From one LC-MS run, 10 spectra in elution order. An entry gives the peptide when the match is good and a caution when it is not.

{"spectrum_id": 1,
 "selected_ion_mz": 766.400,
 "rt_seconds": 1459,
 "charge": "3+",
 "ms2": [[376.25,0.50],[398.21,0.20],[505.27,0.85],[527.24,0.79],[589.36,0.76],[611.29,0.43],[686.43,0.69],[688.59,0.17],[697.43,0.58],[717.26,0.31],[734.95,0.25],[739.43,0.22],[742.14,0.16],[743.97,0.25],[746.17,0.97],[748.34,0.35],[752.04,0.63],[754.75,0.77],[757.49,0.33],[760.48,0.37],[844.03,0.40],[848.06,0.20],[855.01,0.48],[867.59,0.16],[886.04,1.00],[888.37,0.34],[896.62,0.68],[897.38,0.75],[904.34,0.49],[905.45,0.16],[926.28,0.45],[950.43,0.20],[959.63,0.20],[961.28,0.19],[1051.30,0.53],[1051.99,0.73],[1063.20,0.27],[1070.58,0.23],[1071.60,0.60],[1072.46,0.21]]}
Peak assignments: y1 +K(+229.16) at 376.25, y2 +E at 505.27, y4 +PD at 717.26, y10++ at 686.43, y11++ +D at 743.97, y13++ +AE(+21.98) at 855.01, b3 +(+229.16)-MLD at 589.36, b6 +AE(+21.98)D at 926.28, b14++ at 897.38, b15++ +E at 961.28, y11-H2O++ at 734.95, precursor-H2O+++ at 760.48
Top hit: (+229.16)-MLDAEDIVNTARPDEK(+229.16) plus a sodium ion in place of a proton (+21.982 Da), site not determined (0.40); or another sequence or form (0.60)

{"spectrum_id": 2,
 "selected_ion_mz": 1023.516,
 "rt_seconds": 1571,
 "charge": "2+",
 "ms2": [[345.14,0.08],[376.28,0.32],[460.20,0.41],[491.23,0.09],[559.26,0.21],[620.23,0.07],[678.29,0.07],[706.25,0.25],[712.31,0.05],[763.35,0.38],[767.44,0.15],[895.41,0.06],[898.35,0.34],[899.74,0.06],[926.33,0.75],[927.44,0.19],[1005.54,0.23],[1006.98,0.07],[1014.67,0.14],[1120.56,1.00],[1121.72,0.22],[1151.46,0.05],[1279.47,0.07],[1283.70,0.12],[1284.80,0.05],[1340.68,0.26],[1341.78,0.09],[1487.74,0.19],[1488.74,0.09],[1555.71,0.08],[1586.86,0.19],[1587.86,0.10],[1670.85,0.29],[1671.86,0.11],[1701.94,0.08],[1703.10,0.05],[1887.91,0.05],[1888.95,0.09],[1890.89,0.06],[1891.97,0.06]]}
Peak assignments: y1 +K(+229.16) at 376.28, y2 +D at 491.23, y3 +E at 620.23, y4 +F at 767.44, y5 +Q at 895.41, y7 +PQ at 1120.56, y8 +Y at 1283.70, y9 +G at 1340.68, y10 +F at 1487.74, y11 +V at 1586.86, y12 +D at 1701.94, b1 +(+229.16)-D at 345.14, b2 +D at 460.20, b3 +V at 559.26, b4 +F at 706.25, b5 +G at 763.35, b6 +Y at 926.33, b8 +PQ at 1151.46, b9 +Q at 1279.47, b11 +FE at 1555.71, b12 +D at 1670.85, a4 at 678.29, b7-H2O or y6-H2O at 1005.54, precursor-H2O++ at 1014.67, b6 isotope at 927.44, y7 isotope at 1121.72, y8 isotope at 1284.80, y9 isotope at 1341.78, y10 isotope at 1488.74, y11 isotope at 1587.86, b12 isotope at 1671.86, y12 isotope at 1703.10
Top hit: (+229.16)-DDVFGYPQQFEDK(+229.16) (0.99)
PTMs: a TMT 6/10/11-plex tag on the N-terminus and a TMT 6/10/11-plex tag on K13 | Explained intensity: 89% | Organism: Homo sapiens | Order not fixed by the main ion series: P7-Q8

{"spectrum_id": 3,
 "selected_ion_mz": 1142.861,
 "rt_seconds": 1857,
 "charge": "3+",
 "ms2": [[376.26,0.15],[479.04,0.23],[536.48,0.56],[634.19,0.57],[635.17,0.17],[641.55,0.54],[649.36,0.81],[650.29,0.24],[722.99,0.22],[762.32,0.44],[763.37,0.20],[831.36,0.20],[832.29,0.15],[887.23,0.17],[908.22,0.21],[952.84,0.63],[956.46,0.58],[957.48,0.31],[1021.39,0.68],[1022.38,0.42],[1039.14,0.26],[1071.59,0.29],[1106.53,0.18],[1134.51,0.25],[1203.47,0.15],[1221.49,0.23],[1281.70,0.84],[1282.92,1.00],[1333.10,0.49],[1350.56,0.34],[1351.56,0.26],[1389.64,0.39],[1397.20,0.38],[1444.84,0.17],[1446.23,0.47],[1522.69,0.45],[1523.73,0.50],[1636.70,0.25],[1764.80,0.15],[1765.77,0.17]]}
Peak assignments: y1 +K(+229.16) at 376.26, y3 +LC(+57.02) at 649.36, y4 +I at 762.32, y6 +GH at 956.46, y6++ at 479.04, y7 +D at 1071.59, y9 +PL at 1281.70, y9++ at 641.55, y10 +Y at 1444.84, y10++ at 722.99, y12++ +GC(+57.02) at 831.36, y14++ +NQ(+0.98) at 952.84, y16++ +GD at 1039.14, y23++ at 1397.20, b3 +(+229.16)-C(+57.02)ED at 634.19, b6 +C(+57.02)GG at 908.22, b7 +L at 1021.39, b8 +L at 1134.51, b9 +S at 1221.49, b10 +E at 1350.56, b12 +GD at 1522.69, b13 +N at 1636.70, b22++ at 1333.10, b23++ +I at 1389.64, b24++ +L at 1446.23, a8 at 1106.53, y2 or y7++ at 536.48, y13-H2O++ or y13-NH3++ at 887.23, b9-H2O or y19++ at 1203.47, b3 isotope at 635.17, y3 isotope at 650.29, y4 isotope at 763.37, y6 isotope at 957.48, b7 isotope at 1022.38, b10 isotope at 1351.56, b12 isotope at 1523.73
Top hit: (+229.16)-C(+57.02)EDC(+57.02)GGLLSEGDNQ(+0.98)GC(+57.02)YPLDGHILC(+57.02)K(+229.16) (0.50); or (+229.16)-C(+57.02)EDC(+57.02)GGLLSEGDN(+0.98)QGC(+57.02)YPLDGHILC(+57.02)K(+229.16) (0.35); or another sequence or form (0.15)
Localization is not certain.
Organism: Homo sapiens

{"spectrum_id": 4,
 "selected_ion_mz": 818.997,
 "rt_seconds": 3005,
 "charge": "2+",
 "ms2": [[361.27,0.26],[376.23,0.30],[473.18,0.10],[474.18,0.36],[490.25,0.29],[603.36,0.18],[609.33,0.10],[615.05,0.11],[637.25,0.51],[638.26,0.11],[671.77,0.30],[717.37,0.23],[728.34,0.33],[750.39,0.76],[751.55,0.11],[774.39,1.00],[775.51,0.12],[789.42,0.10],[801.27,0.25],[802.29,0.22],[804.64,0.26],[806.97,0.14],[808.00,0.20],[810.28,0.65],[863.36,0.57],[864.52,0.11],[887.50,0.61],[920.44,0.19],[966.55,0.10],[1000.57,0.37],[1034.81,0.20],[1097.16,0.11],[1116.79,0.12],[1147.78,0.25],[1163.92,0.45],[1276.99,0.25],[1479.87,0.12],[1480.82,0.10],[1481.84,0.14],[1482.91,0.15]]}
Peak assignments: y1 +K(+229.16) at 376.23, y2 +N at 490.25, y3 +I at 603.36, y4 +N at 717.37, y5 +G at 774.39, y6 +L at 887.50, y7 +L at 1000.57, y8 +Y at 1163.92, b1 +(+229.16)-M at 361.27, b2 +L at 474.18, b3 +Y at 637.25, b4 +L at 750.39, b5 +L at 863.36, b6 +G at 920.44, b8 +NI at 1147.78, y2-NH3 at 473.18, a3 at 609.33, precursor-H2O++ at 810.28, b3 isotope at 638.26, b4 isotope at 751.55, y5 isotope at 775.51, b5 isotope at 864.52
Top hit: (+229.16)-MLYLLGNINK(+229.16) (0.99)
PTMs: a TMT 6/10/11-plex tag on the N-terminus and a TMT 6/10/11-plex tag on K10 | Explained intensity: 70% | Organism: Homo sapiens | Order not fixed by the main ion series: none

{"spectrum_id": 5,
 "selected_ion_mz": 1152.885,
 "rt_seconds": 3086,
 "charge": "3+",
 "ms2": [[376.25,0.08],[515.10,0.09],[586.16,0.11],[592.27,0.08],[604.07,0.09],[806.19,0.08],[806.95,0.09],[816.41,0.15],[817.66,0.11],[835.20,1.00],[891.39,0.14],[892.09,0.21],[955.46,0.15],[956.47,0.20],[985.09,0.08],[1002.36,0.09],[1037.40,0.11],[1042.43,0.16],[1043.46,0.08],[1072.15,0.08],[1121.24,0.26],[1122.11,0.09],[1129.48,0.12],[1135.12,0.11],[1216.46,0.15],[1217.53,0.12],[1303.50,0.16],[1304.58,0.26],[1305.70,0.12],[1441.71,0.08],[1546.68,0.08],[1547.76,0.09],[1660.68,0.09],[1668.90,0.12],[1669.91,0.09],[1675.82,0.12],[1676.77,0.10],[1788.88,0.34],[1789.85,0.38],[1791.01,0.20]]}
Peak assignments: y1 +K(+229.16) at 376.25, y3 +SE at 592.27, y6 +TFD at 955.46, y7 +S at 1042.43, y8 +S at 1129.48, y9 +S at 1216.46, y13++ at 806.19, y14 +G at 1668.90, y14++ at 835.20, y15++ +I at 891.39, y16++ +E at 956.47, b11 at 1546.68, b12 +E at 1675.82, b13 +I at 1788.88, b18++ at 1121.24, b18-H3PO4++ at 1072.15, y7 isotope at 1043.46, y9 isotope at 1217.53, b11 isotope at 1547.76, y14 isotope at 1669.91, b12 isotope at 1676.77, b13 isotope at 1789.85
Top hit: (+229.16)-ISENS(+79.97)YSLDDLEIGPGQLSSSTFDSEK(+229.16) (0.30); or (+229.16)-IS(+79.97)ENSYSLDDLEIGPGQLSSSTFDSEK(+229.16) (0.30); or (+229.16)-ISENSYS(+79.97)LDDLEIGPGQLSSSTFDSEK(+229.16) (0.25); or another sequence or form (0.15)
Localization is not certain.
Organism: Homo sapiens

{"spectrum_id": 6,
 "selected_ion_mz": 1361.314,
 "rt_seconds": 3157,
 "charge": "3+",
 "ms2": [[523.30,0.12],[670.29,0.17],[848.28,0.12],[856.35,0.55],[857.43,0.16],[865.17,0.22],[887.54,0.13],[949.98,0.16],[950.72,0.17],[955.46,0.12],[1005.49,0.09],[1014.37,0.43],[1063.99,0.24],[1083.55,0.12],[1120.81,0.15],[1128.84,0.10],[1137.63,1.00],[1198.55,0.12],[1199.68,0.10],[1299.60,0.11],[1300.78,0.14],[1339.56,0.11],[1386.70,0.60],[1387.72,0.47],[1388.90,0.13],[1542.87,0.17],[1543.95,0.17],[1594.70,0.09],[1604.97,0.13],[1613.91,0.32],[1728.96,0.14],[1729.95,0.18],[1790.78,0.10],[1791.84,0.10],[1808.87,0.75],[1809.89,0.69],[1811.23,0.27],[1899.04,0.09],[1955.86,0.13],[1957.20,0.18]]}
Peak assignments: y2 +FK(+229.16) at 523.30, y3 +F at 670.29, y5 +GE at 856.35, y6 +V at 955.46, y7 +Q at 1083.55, y8 +D at 1198.55, y9 +T at 1299.60, y10 +S at 1386.70, y12 +GV at 1542.87, y14 +GE at 1728.96, y14++ at 865.17, y16 +GL at 1899.04, y16++ at 949.98, y17++ +Q at 1014.37, y18++ +V at 1063.99, b6 at 848.28, b13 at 1594.70, b15 +TI at 1808.87, b16 +F at 1955.86, b19++ +VQG at 1120.81, b15-H2O at 1790.78, y5 isotope at 857.43, y8 isotope at 1199.68, y10 isotope at 1387.72, y12 isotope at 1543.95, y14 isotope at 1729.95, b15-H2O isotope at 1791.84, b15 isotope at 1809.89
Top hit: (+229.16)-TDADSESDNSDNNTIFVQGLGEGVSTDQVGEFFK(+229.16) isolated at M+1 (0.85); or another sequence or form (0.15)
PTMs: a TMT 6/10/11-plex tag on the N-terminus and a TMT 6/10/11-plex tag on K34 | Explained intensity: 70% | Organism: Homo sapiens | Order not fixed by the main ion series: T1-E6, S7-N13, T14-I15, G21-E22, G23-V24, G30-E31, F33-K34

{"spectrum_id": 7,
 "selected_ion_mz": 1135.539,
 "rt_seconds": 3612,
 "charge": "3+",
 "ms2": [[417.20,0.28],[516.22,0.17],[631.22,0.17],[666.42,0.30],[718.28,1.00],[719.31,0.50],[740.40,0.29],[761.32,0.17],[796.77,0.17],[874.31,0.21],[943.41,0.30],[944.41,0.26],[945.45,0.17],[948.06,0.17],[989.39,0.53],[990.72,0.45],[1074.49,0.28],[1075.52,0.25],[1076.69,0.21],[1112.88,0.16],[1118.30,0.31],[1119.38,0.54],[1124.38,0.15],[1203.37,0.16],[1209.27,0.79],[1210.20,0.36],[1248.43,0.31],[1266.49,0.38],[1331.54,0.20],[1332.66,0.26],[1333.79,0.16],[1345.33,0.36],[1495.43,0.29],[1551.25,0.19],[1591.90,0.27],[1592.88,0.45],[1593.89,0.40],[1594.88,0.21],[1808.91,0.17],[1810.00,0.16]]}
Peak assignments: y3 +ELR at 417.20, y4 +V at 516.22, y5 +D at 631.22, y6 +S at 718.28, y8 +GV at 874.31, y9 +N(+0.98) at 989.39, y11 +NY at 1266.49, y23++ at 1345.33, b7 at 943.41, b8 +M at 1074.49, b10 +QE at 1331.54, b10++ at 666.42, b15++ at 948.06, y6 isotope at 719.31
Top hit: (+229.16)-VIGESDIMQEFLSESDENYN(+0.98)GVSDVELR (0.80); or another sequence or form (0.20)

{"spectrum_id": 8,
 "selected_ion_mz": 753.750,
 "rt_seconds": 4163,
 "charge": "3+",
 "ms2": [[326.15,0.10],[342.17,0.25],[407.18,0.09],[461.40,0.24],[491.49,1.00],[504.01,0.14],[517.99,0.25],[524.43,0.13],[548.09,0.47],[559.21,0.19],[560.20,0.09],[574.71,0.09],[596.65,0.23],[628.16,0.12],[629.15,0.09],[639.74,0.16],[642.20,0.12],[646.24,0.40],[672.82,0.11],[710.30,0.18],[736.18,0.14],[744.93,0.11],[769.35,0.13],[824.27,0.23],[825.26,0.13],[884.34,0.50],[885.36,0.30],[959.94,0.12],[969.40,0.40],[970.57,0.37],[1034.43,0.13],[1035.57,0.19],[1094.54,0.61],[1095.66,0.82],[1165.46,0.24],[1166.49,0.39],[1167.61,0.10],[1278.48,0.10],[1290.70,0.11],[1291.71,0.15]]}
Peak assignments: y3 +PLL at 342.17, y6 +EGN at 642.20, y9 +PTE at 969.40, y11 +PV at 1165.46, y12 +L at 1278.48, b3 +(+229.16)-SEL at 559.21, b5 +PL at 769.35, b6 +D at 884.34, b8 +PL at 1094.54, b9++ +P at 596.65, b10 +V at 1290.70, b10++ at 646.24, b12++ +PT at 744.93, b16++ at 959.94, b3 isotope at 560.20, b6 isotope at 885.36
Top hit: (+229.16)-SELPLDPLPVPTEEGNPLL (0.90)
PTMs: a TMT 6/10/11-plex tag on the N-terminus | Explained intensity: 40% | Organism: Homo sapiens | Order not fixed by the main ion series: S1-L3, P4-L5, P11-T12, E14-N16, P17-L19

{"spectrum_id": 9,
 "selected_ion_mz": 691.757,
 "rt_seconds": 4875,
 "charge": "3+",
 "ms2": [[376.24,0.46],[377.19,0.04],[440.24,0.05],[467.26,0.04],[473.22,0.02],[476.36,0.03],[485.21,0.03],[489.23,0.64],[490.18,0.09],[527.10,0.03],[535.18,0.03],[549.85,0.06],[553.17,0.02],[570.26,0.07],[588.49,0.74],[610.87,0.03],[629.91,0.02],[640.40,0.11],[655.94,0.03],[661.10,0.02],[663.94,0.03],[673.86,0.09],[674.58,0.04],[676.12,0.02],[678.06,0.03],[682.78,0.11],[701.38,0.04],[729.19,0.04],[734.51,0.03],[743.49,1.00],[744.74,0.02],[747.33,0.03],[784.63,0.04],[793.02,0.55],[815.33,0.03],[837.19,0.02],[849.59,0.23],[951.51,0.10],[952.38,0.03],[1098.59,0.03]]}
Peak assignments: y1 +K(+229.16) at 376.24, y2 +L at 489.23, y3 +V at 588.49, y4 +I at 701.38, b2 +(+229.16)-PL at 440.24, b4 +SL at 640.40, b7 +PTI at 951.51, b7++ at 476.36, b8 +F at 1098.59, b8++ at 549.85, b9++ +C(+57.02) at 629.91, b11++ +NI at 743.49, b12++ +V at 793.02, b13++ +L at 849.59, b7-H2O++ at 467.26, y1 isotope at 377.19, y2 isotope at 490.18, b7 isotope at 952.38
Top hit: (+229.16)-PLSLPTIFC(+57.02)NIVLK(+229.16) (0.99)
PTMs: a TMT 6/10/11-plex tag on the N-terminus, carbamidomethylation on C9 and a TMT 6/10/11-plex tag on K14 | Explained intensity: 84% | Organism: Homo sapiens | Order not fixed by the main ion series: P1-L2, S3-L4, P5-I7

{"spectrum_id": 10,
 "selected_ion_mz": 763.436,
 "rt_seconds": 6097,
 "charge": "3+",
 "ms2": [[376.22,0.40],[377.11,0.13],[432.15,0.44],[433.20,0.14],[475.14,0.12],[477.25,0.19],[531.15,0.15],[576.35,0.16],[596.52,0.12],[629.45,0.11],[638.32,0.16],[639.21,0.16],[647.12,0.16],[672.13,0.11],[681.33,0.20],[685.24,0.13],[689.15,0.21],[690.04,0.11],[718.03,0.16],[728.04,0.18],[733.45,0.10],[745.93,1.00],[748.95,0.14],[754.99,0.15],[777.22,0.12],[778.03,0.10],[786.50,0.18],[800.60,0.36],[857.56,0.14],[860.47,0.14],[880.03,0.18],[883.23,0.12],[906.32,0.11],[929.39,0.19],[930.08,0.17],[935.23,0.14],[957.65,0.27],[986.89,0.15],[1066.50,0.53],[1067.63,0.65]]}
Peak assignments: y1 +K(+229.16) at 376.22, y2 +T at 477.25, y3 +V at 576.35, y12++ at 786.50, b2 +(+229.16)-SD at 432.15, b3 +V at 531.15, b12++ at 800.60, y1 isotope at 377.11, b2 isotope at 433.20
Top hit: (+229.16)-SDVWSFGILLTELVTK(+229.16) with a sodium ion in place of a proton (+21.982 Da); the site is not settled (0.90)
Organism: Homo sapiens

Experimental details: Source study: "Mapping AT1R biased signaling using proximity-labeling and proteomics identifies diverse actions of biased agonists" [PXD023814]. Sample from Homo sapiens. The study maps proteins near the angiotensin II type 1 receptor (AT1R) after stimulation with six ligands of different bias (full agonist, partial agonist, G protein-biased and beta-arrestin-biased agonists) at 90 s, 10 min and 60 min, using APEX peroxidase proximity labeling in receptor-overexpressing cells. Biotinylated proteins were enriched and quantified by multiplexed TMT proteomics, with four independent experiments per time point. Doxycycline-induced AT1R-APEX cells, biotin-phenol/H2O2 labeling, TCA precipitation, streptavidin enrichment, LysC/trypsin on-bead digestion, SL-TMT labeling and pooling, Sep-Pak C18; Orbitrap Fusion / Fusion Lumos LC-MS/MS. Sample conditions: material: cells (streptavidin-enriched proximity-labeled proteins); genotype: doxycycline-inducible AT1R-APEX overexpression; extract: biotin-streptavidin enrichment; method: TMT multiplexed labeling, Orbitrap. Peptides were produced with trypsin as the protease. The experiment used CID for fragmentation. Fragment tolerance: 0.5 m/z.